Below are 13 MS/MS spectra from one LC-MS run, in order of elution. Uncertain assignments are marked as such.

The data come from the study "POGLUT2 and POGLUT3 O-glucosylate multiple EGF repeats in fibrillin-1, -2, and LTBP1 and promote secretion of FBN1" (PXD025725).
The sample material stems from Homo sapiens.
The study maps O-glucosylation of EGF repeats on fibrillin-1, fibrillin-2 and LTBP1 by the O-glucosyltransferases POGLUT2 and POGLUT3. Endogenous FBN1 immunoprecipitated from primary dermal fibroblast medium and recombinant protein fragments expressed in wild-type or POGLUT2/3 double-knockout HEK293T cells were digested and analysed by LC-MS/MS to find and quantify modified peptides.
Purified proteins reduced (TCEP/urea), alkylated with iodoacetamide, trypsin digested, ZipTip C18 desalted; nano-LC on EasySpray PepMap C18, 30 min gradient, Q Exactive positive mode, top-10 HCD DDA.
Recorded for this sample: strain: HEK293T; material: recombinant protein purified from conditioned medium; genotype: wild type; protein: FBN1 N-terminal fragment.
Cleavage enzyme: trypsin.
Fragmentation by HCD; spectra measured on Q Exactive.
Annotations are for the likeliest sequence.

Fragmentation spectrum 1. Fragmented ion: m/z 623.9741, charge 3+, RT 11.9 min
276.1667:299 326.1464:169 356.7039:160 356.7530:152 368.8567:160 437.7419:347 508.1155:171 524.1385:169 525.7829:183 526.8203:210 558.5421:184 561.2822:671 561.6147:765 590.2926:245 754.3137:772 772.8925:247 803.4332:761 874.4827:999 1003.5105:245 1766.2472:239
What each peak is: y2 +TR = 276.17, y7 = 803.43, y8 +A = 874.48, y8++ = 437.74, y9 +E = 1003.51, y15++ = 772.89, y16+++ +H = 561.28, y17+++ +S = 590.29, b3 +TSH = 326.15, b8 = 754.31, y16+++ 13C = 561.61
Likeliest peptide: TSHGADANLEAGNVKETR
Est. probability: 90%
Could also be: -

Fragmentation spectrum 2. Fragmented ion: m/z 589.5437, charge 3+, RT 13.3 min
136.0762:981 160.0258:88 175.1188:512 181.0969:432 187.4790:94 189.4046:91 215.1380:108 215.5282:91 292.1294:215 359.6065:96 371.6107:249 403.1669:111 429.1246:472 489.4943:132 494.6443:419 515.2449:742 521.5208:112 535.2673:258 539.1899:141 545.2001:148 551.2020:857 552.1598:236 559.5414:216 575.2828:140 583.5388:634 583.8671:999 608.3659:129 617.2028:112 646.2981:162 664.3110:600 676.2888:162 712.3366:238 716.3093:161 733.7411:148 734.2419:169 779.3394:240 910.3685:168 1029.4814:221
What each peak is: y1 +R = 175.12, y4 +C(cam)SI = 535.27, y5 +E = 664.31, y6 +D = 779.34, y7 +M = 910.37, y11++ = 733.74, y11+++ = 489.49, y13+++ +GK = 551.20, b6++ = 371.61, b7++ +D = 429.12, b8++ +M = 494.64, b9++ +D = 552.16, y5-H2O = 646.30, precursor-H2O+++ = 583.54, precursor-NH3+++ = 583.87, y11++ 13C = 734.24
Likeliest peptide: DGKNC(cam)EDMDEC(cam)SIR, carrying a calcium ion in place of two protons (+37.947 Da) at an undetermined site
Est. probability: 90%
Could also be: -

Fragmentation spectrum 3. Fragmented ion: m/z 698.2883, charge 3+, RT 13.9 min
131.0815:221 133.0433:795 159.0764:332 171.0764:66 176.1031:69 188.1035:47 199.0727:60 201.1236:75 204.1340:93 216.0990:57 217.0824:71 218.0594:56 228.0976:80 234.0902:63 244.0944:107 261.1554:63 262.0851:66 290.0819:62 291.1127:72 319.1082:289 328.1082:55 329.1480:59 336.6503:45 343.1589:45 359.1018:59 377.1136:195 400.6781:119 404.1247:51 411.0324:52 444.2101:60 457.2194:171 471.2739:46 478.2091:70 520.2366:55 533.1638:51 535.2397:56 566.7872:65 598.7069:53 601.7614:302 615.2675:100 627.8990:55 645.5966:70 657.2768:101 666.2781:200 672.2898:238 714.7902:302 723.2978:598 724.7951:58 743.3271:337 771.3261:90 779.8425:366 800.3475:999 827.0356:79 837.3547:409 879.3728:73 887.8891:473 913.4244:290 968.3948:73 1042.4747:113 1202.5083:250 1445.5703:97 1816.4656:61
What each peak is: y2 +GK = 204.13, y4 +NC(cam) = 478.21, y5 +H(cam) = 672.29, y5++ = 336.65, y6 +A = 743.33, y7 +G = 800.35, y7++ = 400.68, y8 +I = 913.42, y8++ = 457.22, y9 +E = 1042.47, y10 +C(cam) = 1202.51, y10++ = 601.76, y11++ +E = 666.28, y12++ +N = 723.30, y13++ +I = 779.84, y14++ +D = 837.35, y16+++ +C(cam)T = 645.60, b2 +TG = 159.08, b3 +C(cam) = 319.11, y11-H2O++ = 657.28, y12-NH3++ = 714.79, y13-NH3++ = 771.33, y15-NH3++ = 879.37, a2 = 131.08, a3 = 291.11, int(TD-H2O) = 199.07, int(NE-CO) = 216.10, int(TD) = 217.08, int(GC(cam)) = 218.06, int(C(cam)T-CO) = 234.09, int(NE) = 244.09, int(C(cam)T) = 262.09, int(EC(cam)) = 290.08, int(DIN) = 343.16, int(C(cam)TD-H2O) = 359.10, int(C(cam)TD) = 377.11, int(NEC(cam)) = 404.12, int(TDIN) = 444.21, int(NEC(cam)E) = 533.16, immonium C(cam) = 133.04
Likeliest peptide: TGC(cam)TDINEC(cam)EIGAH(cam)NC(cam)GK
Est. probability: 60%
Could also be: TGC(cam)TDINEC(cam)EIGAHNC(cam)GK(cam) (confidence 15%)

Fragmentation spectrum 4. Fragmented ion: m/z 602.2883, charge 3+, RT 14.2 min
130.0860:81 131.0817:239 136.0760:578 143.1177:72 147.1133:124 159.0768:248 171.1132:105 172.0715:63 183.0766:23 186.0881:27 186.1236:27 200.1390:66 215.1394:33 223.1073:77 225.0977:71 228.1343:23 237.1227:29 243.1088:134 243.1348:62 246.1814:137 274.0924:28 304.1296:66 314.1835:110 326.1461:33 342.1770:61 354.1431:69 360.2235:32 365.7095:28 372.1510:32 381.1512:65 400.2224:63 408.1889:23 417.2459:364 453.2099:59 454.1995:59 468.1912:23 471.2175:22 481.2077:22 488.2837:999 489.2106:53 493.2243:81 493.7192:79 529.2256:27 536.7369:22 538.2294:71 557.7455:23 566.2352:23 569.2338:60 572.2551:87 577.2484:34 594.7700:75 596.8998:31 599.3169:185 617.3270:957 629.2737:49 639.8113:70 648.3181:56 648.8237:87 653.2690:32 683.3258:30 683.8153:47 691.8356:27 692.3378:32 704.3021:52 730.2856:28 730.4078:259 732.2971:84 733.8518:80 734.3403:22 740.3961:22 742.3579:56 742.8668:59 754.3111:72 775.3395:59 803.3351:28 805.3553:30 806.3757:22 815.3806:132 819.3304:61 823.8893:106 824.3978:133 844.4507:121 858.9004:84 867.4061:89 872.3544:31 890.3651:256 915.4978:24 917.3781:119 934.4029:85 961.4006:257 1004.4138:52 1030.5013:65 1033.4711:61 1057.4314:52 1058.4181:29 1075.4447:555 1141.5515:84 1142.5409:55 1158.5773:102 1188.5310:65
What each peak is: y1 +K = 147.11, y2 +V = 246.18, y3 +N = 360.22, y4 +G = 417.25, y5 +A = 488.28, y6 +E = 617.33, y7 +L = 730.41, y7++ = 365.71, y8 +N = 844.45, y9 +A = 915.50, y12 +GAD = 1158.58, y13++ +H = 648.32, y14++ +S = 691.84, y15++ +T = 742.36, y16++ +Y = 823.89, y17++ +S = 867.41, b2 +AS = 159.08, b7 = 704.30, b8 +A = 775.34, b9 +D = 890.37, b10 +A = 961.40, b10++ = 481.21, b11 +N = 1075.44, b11++ = 538.23, b12 +L = 1188.53, b12++ = 594.77, y1-NH3 = 130.09, y4-NH3 = 400.22, y6-H2O = 599.32, y12-NH3 = 1141.55, y13-NH3++ = 639.81, y14-NH3++ = 683.33, y15-NH3++ = 733.85, y16-NH3++ = 815.38, y17-NH3++ = 858.90, b3-H2O = 304.13, b6-H2O = 629.27, b9-H2O = 872.35, b11-H2O = 1057.43, b11-NH3 = 1058.42, b11-H2O++ = 529.23, a2 = 131.08, int(GN) = 172.07, int(AN) = 186.09, int(NL-CO) = 200.14, int(LE-CO) = 215.14, int(SH) = 225.10, int(NL) = 228.13, int(AGN) = 243.11, int(LE) = 243.13, int(TSH) = 326.15, int(AGNV) = 342.18, int(ADAN) = 372.15, int(HGAD) = 381.15, int(YTSH) = 489.21, immonium Y = 136.08, y13++ 13C = 648.82, y14++ 13C = 692.34, y16++ 13C = 824.40
Likeliest peptide: ASYTSHGADANLEAGNVK
Est. probability: 99%
Could also be: -

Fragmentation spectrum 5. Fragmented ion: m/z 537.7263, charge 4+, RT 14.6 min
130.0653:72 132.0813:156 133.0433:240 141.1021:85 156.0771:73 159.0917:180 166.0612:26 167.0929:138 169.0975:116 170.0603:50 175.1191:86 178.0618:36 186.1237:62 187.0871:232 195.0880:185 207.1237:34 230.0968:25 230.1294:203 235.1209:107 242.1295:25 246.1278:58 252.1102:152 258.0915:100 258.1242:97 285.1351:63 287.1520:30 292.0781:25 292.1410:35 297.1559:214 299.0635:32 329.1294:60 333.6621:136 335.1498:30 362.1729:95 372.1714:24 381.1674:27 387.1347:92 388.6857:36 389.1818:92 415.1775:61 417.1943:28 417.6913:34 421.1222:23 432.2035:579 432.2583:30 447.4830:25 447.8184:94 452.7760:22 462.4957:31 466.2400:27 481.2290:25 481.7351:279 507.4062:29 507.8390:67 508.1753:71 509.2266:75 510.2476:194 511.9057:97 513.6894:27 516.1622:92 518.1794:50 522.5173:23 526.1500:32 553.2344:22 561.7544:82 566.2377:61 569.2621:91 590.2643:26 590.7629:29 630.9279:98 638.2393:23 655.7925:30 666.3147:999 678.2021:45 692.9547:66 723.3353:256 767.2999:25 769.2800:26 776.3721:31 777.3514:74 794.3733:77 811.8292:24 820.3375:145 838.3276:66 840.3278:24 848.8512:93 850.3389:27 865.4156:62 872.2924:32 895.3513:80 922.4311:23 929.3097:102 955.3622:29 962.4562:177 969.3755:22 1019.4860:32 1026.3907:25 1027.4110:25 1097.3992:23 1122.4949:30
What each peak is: y1 +R = 175.12, y2 +C(cam) = 335.15, y3 +P = 432.20, y4 +H = 569.26, y4++ = 285.14, y5 +P = 666.31, y5++ = 333.66, y6 +Q = 794.37, y7 +A = 865.42, y8 +P = 962.46, y8++ = 481.74, y9 +C(cam) = 1122.49, y9++ = 561.75, y13++ = 820.34, y15+++ +GH(cam) = 630.93, y16+++ +W = 692.95, b2 +AW = 258.12, b4 +GH(cam) = 509.23, b7 +PC(cam)E = 895.35, b8 +M = 1026.39, y3-NH3 = 415.18, y6-NH3 = 777.35, y6-NH3++ = 389.18, y9-NH3++ = 553.23, y13-NH3++ = 811.83, b14-NH3++ = 850.34, a2 = 230.13, a3 = 287.15, a4 = 481.23, int(PA-CO) = 141.10, int(PA) = 169.10, int(PH-CO) = 207.12, int(PC(cam)-CO) = 230.10, int(PH) = 235.12, int(GH(cam)) = 252.11, int(PC(cam)) = 258.09, int(MC(cam)) = 292.08, int(H(cam)P) = 292.14, int(PAQ) = 297.16, int(C(cam)PA) = 329.13, int(PC(cam)E) = 387.13, int(C(cam)EM) = 421.12, int(PC(cam)EMC(cam)) = 678.20, immonium C(cam) = 133.04, immonium W = 159.09
Likeliest peptide: AWGH(cam)PC(cam)EMC(cam)PAQPHPC(cam)R
Est. probability: 50%
Could also be: (cam)-AWGHPC(cam)EMC(cam)PAQPHPC(cam)R (confidence 25%)

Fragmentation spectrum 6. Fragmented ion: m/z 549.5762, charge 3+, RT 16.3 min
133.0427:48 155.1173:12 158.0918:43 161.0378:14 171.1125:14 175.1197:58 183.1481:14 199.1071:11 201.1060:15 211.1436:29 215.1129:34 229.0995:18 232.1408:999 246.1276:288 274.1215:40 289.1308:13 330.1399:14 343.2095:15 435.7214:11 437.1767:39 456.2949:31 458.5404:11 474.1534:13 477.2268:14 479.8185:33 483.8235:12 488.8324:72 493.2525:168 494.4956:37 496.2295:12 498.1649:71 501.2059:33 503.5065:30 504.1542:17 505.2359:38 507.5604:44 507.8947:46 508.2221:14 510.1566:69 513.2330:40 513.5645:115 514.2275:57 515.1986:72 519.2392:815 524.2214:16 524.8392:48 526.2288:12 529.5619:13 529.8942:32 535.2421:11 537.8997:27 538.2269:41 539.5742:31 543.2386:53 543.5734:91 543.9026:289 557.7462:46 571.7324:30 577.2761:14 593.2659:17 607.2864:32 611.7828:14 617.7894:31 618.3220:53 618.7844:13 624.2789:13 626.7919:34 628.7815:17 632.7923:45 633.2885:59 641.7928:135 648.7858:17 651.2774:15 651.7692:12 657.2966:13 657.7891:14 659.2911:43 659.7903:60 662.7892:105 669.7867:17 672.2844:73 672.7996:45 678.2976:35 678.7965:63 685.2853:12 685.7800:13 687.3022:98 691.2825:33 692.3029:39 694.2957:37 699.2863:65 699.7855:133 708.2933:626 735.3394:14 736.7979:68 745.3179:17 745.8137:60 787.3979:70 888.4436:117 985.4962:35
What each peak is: nothing assigned
Likeliest peptide: no reliable match

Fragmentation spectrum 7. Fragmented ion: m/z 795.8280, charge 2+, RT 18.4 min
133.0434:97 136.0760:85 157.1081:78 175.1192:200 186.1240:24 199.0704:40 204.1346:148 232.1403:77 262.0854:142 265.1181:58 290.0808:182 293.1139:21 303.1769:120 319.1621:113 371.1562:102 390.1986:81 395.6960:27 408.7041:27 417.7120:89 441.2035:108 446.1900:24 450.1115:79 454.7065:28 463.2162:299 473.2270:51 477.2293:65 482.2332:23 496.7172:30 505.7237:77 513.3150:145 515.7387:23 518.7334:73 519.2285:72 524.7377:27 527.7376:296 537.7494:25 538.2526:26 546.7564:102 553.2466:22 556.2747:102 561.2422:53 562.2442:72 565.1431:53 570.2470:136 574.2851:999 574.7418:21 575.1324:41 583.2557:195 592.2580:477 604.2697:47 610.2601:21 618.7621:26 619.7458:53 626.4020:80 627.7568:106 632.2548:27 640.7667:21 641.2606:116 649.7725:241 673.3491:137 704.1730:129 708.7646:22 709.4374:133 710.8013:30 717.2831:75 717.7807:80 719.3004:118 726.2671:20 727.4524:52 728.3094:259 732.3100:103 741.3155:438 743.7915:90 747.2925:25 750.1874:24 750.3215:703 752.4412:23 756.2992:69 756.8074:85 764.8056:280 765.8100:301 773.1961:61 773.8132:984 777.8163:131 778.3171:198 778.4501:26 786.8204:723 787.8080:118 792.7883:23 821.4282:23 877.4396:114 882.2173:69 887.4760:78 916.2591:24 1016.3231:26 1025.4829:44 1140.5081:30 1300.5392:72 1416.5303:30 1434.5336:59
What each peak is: y1 +R = 175.12, y2 +G = 232.14, y3 +A = 303.18, y5 +PI = 513.32, y6 +L = 626.40, y7 +T = 727.45, y8 +C(cam) = 887.48, y11++ +D(ca)EE = 649.77, b2 +YE = 293.11, b4 +D(ca)E = 575.13, b5 +E = 704.17, b12 = 1416.53, y1-H2O = 157.11, y7-H2O = 709.44, y11-H2O++ = 640.77, y11-NH3++ = 641.26, a2 = 265.12, precursor-H2O++ = 786.82, immonium C(cam) = 133.04, immonium Y = 136.08
Likeliest peptide: YEDEEC(cam)TLPIAGR and a calcium ion in place of two protons (+37.947 Da), position not fixed by the fragments
Est. probability: 90%
Could also be: -

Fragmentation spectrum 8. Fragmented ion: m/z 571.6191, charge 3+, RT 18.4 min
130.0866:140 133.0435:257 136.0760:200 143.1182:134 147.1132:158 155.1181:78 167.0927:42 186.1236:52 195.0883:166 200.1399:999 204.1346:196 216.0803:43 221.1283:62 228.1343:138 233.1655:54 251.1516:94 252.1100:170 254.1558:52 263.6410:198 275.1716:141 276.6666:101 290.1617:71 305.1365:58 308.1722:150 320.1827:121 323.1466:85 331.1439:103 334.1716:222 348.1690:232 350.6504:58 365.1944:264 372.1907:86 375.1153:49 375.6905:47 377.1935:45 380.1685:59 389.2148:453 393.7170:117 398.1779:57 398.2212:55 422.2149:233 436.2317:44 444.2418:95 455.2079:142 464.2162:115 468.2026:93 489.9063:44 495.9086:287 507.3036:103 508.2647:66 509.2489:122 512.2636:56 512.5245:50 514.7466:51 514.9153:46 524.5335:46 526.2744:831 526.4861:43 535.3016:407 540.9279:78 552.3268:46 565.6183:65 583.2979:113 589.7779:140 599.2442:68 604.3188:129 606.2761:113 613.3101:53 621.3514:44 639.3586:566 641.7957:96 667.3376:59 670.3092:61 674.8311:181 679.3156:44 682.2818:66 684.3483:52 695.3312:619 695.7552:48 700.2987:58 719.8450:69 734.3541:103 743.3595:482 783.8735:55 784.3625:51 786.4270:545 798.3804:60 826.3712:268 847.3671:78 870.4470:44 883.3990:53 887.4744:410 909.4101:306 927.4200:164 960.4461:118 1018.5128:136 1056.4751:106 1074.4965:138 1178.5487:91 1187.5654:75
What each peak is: y1 +K = 147.11, y2 +G = 204.13, y3 +A = 275.17, y4 +N = 389.21, y5 +H = 526.27, y5++ = 263.64, y6 +L = 639.36, y6++ = 320.18, y7 +F = 786.43, y7++ = 393.72, y8 +T = 887.47, y8++ = 444.24, y9 +M = 1018.51, y10 +C(cam) = 1178.55, y10++ = 589.78, y12++ +GI = 674.83, y13++ +H = 743.36, y13+++ = 495.91, b2 +(cam)-GL = 228.13, b3 +H = 365.19, b4 +G = 422.21, b5 +I = 535.30, b6 +C(cam) = 695.33, b6++ = 348.17, b7 +M = 826.37, b8 +T = 927.42, b8++ = 464.22, b9 +F = 1074.50, b10 +L = 1187.57, b12++ +HN = 719.85, b14++ +AG = 783.87, y1-NH3 = 130.09, y2-H2O = 186.12, y4-NH3 = 372.19, y5-NH3 = 509.25, y8-NH3 = 870.45, y13-H2O++ = 734.35, b8-H2O = 909.41, b8-H2O++ = 455.21, b9-H2O = 1056.48, a2 = 200.14, a5 = 507.30, a6 = 667.34, a7 = 798.38, precursor-H2O+++ = 565.62, int(HG-CO) = 167.09, int(HG) = 195.09, int(LH) = 251.15, int(HN) = 252.11, int(LHG) = 308.17, int(HNA) = 323.15, int(GIC(cam)) = 331.14, int(HNAG) = 380.17, int(FLH) = 398.22, int(LHNA) = 436.23, int(HGIC(cam)) = 468.20, int(FLHN) = 512.26, immonium C(cam) = 133.04
Likeliest peptide: (cam)-GLHGIC(cam)MTFLHNAGK
Est. probability: 50%
Could also be: -

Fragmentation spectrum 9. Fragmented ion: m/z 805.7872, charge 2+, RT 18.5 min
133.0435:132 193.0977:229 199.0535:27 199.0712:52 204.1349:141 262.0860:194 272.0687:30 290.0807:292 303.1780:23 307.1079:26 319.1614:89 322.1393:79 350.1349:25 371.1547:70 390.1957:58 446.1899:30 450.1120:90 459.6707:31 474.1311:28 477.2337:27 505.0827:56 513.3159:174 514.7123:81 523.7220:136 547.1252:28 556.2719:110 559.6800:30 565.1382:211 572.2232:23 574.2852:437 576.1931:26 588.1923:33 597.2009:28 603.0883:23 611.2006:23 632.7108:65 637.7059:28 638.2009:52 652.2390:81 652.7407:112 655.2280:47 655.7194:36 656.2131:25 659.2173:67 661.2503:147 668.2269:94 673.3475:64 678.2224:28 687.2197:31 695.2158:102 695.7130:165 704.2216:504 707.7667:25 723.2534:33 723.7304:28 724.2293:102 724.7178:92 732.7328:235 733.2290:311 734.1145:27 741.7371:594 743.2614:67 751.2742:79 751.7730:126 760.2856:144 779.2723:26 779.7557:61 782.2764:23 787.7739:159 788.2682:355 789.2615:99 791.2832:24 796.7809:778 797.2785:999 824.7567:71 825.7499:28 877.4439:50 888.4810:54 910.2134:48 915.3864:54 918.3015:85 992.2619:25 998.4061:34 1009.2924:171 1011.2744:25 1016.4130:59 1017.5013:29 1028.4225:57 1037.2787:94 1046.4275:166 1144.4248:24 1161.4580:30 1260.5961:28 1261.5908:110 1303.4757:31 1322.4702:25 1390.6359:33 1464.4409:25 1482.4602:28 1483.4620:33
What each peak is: nothing assigned
Likeliest peptide: no confident match

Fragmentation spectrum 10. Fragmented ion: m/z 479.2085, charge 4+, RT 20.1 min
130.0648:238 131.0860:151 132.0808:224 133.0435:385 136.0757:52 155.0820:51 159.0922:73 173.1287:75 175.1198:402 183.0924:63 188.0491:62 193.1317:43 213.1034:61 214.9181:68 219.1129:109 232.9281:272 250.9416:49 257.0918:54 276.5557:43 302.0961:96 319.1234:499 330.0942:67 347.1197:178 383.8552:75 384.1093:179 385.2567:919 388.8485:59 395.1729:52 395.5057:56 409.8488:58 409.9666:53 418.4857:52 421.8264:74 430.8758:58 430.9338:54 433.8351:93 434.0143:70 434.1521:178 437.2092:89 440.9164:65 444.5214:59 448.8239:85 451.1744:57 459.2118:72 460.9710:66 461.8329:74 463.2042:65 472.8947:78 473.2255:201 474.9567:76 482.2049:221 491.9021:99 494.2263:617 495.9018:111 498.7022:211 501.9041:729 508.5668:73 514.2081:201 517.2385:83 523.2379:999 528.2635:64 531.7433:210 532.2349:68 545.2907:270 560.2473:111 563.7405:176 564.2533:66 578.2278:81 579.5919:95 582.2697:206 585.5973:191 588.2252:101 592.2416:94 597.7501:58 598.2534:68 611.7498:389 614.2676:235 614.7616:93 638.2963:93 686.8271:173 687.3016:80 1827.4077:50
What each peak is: y1 +R = 175.12, y3 +PI = 385.26, y3++ = 193.13, y4 +C(cam) = 545.29, y8++ = 514.21, y9++ +V = 563.74, y10++ +T = 614.27, b2 +C(cam)W = 347.12, b3 +S = 434.15, b5 +PG = 588.23, b6 +V = 687.30, y4-NH3 = 528.26, y8-CH4SO++ = 482.20, y9-CH4SO++ = 531.74, y10-CH4SO++ = 582.27, a1 = 133.04, a2 = 319.12, precursor-NH3++++ = 474.96, immonium W = 159.09
Likeliest peptide: C(cam)WSPGVTVAPEM(ox)C(cam)PIR and a calcium ion in place of two protons (+37.947 Da), position not fixed by the fragments
Est. probability: 55%
Could also be: C(cam)WSPGVTVAP(ox)EMC(cam)PIR and a calcium ion in place of two protons (+37.947 Da), position not fixed by the fragments (confidence 35%)

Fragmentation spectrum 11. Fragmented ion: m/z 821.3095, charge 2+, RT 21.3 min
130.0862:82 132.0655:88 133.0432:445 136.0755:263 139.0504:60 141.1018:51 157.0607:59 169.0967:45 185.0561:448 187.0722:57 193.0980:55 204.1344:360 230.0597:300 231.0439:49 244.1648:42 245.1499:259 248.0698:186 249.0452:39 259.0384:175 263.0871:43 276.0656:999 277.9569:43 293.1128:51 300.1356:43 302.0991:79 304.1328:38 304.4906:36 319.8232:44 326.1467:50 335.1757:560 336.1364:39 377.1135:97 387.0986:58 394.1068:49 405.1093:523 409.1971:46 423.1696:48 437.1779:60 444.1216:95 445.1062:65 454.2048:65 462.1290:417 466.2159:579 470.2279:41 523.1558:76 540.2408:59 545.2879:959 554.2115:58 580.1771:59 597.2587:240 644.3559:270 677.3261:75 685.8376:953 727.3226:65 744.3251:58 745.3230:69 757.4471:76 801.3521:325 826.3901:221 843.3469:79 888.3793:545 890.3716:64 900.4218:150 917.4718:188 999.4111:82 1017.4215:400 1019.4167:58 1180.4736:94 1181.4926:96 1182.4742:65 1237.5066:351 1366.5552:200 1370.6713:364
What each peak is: y1 +K(cam) = 204.13, y2 +M = 335.18, y3 +M = 466.22, y4 +M = 597.26, y5 +F = 744.33, y6 +G = 801.35, y7 +S = 888.38, y8 +E = 1017.42, y10 +GY = 1237.51, y11 +E = 1366.56, b2 +C(cam)D = 276.07, b3 +E = 405.11, b4 +G = 462.13, y8-H2O = 999.41, b3-H2O = 387.10, b4-H2O = 444.12, a1 = 133.04, a2 = 248.07, a3 = 377.11, int(EG) = 187.07, int(MM) = 263.09, int(YE) = 293.11, int(DEG) = 302.10, int(GFM) = 336.14, int(SGFM) = 423.17, immonium Y = 136.08
Likeliest peptide: C(cam)DEGYESGFMMMK(cam)
Est. probability: 60%
Could also be: C(cam)DEGYESGFMMM(cam)K (confidence 10%)

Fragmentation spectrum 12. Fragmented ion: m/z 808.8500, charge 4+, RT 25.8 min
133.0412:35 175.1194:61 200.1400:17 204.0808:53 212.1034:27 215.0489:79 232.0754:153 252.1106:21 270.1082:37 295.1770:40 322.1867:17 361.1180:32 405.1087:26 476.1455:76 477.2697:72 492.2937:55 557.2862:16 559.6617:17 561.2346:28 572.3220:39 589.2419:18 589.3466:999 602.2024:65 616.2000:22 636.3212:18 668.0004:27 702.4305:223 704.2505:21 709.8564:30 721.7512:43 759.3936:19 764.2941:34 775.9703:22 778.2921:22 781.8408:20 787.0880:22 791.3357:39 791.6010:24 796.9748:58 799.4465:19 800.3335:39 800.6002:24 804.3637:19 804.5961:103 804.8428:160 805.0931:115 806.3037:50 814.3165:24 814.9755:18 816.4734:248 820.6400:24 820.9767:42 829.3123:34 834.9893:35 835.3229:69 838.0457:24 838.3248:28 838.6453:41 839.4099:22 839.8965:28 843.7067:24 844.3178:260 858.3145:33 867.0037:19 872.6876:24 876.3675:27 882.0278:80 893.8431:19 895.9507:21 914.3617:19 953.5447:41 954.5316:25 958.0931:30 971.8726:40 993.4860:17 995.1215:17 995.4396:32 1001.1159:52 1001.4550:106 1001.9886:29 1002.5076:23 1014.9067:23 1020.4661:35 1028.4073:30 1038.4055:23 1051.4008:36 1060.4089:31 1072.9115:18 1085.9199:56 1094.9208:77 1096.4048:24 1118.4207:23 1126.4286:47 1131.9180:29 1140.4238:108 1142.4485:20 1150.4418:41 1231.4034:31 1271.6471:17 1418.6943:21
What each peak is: y1 +R = 175.12, y2 +F = 322.19, y4 +GL = 492.29, y5 +P = 589.35, y5++ = 295.18, y6 +L = 702.43, y7 +N = 816.47, y8++ +H = 477.27, y9++ +C(cam) = 557.29, y11++ +GT = 636.32, y12 +F = 1418.69, y12++ = 709.86, y13++ +V = 759.39, y14++ +C(cam) = 839.41, y15++ +I = 895.95, y17+++ +PN = 668.00, y21+++ = 843.71, y24+++ +DID = 958.09, y25+++ +E = 1001.12, b2 +AC(cam) = 232.08, b3 +E = 361.12, b4 +D = 476.15, b6 +ID = 704.25, b10 = 1231.40, y5-NH3 = 572.32, y7-NH3 = 799.45, a2 = 204.08, precursor-NH3++++ = 804.60, int(PN) = 212.10, int(HN) = 252.11, int(C(cam)ED) = 405.11, precursor-NH3++++ 13C = 804.84, precursor-NH3++++ 13C2 = 805.09, y25+++ 13C = 1001.46
Likeliest peptide: AC(cam)EDIDEC(cam)SLPNIC(cam)VFGTC(cam)HNLPGLFR with a potassium ion in place of a proton (+37.956 Da); the site is not settled
Est. probability: 90%
Could also be: -

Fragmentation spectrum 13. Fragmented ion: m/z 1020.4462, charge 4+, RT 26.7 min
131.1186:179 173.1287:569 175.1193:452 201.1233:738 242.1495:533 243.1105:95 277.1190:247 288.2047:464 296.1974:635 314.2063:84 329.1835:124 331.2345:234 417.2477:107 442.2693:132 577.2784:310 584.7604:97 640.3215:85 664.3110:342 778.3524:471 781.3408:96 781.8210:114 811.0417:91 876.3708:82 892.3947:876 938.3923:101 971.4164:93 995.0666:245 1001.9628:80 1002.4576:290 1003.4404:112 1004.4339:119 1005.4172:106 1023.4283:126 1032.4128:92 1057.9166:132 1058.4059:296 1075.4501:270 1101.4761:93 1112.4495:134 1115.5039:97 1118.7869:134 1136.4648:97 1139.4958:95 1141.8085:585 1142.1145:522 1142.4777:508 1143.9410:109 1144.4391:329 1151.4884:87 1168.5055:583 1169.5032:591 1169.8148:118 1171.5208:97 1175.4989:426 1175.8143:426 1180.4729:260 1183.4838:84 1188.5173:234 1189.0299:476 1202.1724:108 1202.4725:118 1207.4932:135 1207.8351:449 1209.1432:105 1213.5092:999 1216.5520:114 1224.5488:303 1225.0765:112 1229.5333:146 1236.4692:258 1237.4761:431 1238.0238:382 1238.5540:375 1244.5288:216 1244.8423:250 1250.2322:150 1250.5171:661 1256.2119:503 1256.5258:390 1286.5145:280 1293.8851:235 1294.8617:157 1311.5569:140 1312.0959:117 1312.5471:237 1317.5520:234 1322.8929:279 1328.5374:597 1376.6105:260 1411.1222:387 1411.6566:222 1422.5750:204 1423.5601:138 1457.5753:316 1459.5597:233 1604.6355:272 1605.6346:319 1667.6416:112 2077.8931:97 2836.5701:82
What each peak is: y1 +R = 175.12, y2 +I = 288.20, y3 +E = 417.25, y4 +C(cam) = 577.28, y5 +S = 664.31, y6 +N = 778.35, y7 +N = 892.39, y9 +FE = 1168.51, y9++ = 584.76, y10 +C(cam) = 1328.54, y11 +E = 1457.58, y12 +F = 1604.64, y19++ = 1143.94, y21++ +NA = 1236.47, y24++ +C(cam)LV = 1422.58, b2 +LS = 201.12, b3 +L = 314.21, b4 +Q = 442.27, b18++ = 1001.96, b22++ = 1188.52, y8-H2O = 1003.44, y9-NH3 = 1151.49, y28-NH3++ = 1667.64, b3-H2O = 296.20, b6-NH3 = 640.32, b23-NH3++ = 1229.53, a2 = 173.13, int(NAG) = 243.11, int(SLQ) = 329.18, y9 13C = 1169.50, y12 13C = 1605.63
Likeliest peptide: LSLQNTAEIQHC(cam)LVNAGDVGC(cam)GVFEC(cam)FENNSC(cam)EIR, carrying a calcium ion in place of two protons (+37.947 Da) at an undetermined site
Est. probability: 90%
Could also be: -